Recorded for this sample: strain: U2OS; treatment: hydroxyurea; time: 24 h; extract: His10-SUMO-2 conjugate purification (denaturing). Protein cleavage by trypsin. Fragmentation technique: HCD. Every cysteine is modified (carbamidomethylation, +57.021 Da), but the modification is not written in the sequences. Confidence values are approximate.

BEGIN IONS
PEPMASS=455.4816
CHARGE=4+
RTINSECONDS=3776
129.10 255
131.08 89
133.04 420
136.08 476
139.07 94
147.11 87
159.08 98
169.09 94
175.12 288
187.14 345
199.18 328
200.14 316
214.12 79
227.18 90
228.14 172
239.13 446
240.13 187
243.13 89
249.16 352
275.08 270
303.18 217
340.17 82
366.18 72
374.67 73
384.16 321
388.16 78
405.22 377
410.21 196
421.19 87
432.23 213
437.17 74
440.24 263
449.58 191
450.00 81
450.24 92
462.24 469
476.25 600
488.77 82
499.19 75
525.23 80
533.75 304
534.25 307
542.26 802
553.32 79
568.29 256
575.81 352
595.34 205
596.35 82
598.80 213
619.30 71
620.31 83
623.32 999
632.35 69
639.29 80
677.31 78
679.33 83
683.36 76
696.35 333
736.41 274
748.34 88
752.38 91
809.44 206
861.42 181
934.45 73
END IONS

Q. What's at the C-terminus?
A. Arginine, i.e. R.

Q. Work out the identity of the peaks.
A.
- y1, 175.12
- y2, 303.18
- y3, 440.24
- y4, 568.29
- y5, 696.35
- y6, 809.44
- y7^2, 462.24
- y8^2, 542.26
- y9^2, 598.80
- b3, 405.22
- b4, 476.25
- b5, 623.32
- b6, 736.41
- y5-17, 679.33
- y5-17^2, 340.17
- y8-17^2, 533.75
- b2-18, 240.13
- internal NL-28, 200.14
- internal NL, 228.14
- internal CN, 275.08
- internal LCN, 388.16
- internal FLC, 421.19
- imm C(cam), 133.04

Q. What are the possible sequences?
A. KEFAFLCNLQQHQR
Match probability: 0.99

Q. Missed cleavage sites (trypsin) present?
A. Missed cleavage count: 1; located after K1.